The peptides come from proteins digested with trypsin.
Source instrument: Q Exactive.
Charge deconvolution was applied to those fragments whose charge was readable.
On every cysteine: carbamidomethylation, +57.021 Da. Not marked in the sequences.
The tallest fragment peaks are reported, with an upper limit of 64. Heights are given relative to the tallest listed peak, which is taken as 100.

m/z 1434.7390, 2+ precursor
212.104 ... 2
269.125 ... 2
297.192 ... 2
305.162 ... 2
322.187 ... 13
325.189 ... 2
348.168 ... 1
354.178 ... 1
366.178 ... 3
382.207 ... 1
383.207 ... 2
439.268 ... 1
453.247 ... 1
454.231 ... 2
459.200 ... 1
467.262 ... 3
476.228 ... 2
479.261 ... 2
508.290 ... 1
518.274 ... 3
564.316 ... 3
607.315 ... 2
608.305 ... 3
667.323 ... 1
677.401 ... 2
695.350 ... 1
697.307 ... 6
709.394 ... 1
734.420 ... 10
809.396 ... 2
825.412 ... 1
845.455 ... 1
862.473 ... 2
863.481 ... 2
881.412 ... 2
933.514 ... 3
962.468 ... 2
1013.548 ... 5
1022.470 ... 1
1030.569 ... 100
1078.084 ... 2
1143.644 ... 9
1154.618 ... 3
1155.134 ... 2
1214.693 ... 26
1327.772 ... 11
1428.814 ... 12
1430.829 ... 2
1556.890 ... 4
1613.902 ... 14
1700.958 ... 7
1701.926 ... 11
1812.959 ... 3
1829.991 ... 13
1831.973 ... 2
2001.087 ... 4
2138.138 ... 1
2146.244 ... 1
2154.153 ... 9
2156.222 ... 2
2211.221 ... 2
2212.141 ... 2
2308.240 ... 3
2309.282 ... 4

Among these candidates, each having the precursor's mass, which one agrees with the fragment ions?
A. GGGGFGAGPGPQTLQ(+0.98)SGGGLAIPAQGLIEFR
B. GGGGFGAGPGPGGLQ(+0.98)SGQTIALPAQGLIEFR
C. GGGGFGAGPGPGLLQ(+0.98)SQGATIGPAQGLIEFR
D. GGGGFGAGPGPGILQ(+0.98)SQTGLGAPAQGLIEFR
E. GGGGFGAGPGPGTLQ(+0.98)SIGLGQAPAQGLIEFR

Answer: B (GGGGFGAGPGPGGLQ(+0.98)SGQTIALPAQGLIEFR). The matched b and y ions number 14 for A, 18 for B, 11 for C, 11 for D and 11 for E.

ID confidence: fairly confident
Peak identities: 322.187 [y2]; 564.316 [y4]; 677.401 [y5]; 734.420 [y6]; 862.473 [y7]; 933.514 [y8]; 1030.569 [y9]; 1143.644 [y10]; 1214.693 [y11]; 1327.772 [y12]; 1428.814 [y13]; 1556.890 [y14]; 1613.902 [y15]; 1700.958 [y16]; 1829.991 [y17]; 2154.153 [y21]; 2308.240 [y23]; 1154.618 [y23²⁺]; 305.162 [y2-NH3]; 845.455 [y7-NH3]; 1013.548 [y9-NH3]; 1812.959 [y17-NH3]; 697.307 [b10-H2O]; 212.104 [internal GPG]; 269.125 [internal GPGG]; 325.189 [internal PGGL]; 354.178 [internal PAQG]; 366.178 [internal PGPGG]; 454.231 [internal PGGLQ(+0.98)]; 467.262 [internal PAQGL]; 479.261 [internal PGPGGL]; 863.481 [y7 13C]